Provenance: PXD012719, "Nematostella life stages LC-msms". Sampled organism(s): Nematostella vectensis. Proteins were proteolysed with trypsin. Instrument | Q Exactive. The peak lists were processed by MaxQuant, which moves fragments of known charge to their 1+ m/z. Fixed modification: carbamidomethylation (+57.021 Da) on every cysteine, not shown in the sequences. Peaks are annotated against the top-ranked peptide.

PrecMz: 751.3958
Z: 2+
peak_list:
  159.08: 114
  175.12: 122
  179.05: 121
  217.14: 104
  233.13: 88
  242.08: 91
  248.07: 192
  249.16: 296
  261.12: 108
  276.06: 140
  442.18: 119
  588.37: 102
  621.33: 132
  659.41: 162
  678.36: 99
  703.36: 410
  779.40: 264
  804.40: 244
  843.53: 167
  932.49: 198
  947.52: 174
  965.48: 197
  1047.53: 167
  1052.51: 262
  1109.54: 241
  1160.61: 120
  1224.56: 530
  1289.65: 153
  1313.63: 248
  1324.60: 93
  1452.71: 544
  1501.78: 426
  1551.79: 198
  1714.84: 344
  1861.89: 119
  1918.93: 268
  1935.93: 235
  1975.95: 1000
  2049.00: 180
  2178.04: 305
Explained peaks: none made
Top hit: no peptide assigned